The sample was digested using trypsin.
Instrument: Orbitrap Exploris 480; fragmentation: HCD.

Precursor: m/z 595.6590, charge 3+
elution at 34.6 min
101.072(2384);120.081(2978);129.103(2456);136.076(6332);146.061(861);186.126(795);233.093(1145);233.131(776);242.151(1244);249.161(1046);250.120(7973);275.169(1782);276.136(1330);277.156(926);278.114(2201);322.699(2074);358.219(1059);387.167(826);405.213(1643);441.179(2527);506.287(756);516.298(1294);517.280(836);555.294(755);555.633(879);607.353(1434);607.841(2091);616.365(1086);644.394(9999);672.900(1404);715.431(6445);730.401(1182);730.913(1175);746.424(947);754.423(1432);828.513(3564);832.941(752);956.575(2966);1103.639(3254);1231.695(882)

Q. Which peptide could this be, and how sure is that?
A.
1. NYYLQFQIAPMIRK	0.99

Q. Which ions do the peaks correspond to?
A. [(644.394, "y5+"), (250.120, "a2+"), (715.431, "y6+"), (136.076, "imm(Y)"), (828.513, "y7+"), (1103.639, "y9+"), (120.081, "imm(F)"), (956.575, "y8+"), (441.179, "b3+"), (129.103, "y1-H2O+"), (101.072, "imm(Q)"), (278.114, "b2+"), (607.841, "y10-NH3++"), (322.699, "y5++"), (405.213, "int(YLQ)"), (754.423, "y12++"), (672.900, "y11++"), (276.136, "int(QF)"), (242.151, "int(LQ)"), (358.219, "y6++"), (249.161, "int(YL-CO)"), (277.156, "int(YL)"), (1231.695, "y10+"), (517.280, "int(LQFQ)")]

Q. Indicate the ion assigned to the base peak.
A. The signal at m/z 644.394 corresponds to y5+, namely the last 5 residues (PMIRK), charge 1+.

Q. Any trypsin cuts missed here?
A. The chain stayed uncut after R13, which makes 1.

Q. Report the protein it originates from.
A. tRNA 2-thiouridine synthesizing protein E (SAMN02745219_00880, A0A1M6DA88, Desulfofundulus thermosubterraneus), residues 55 to 68.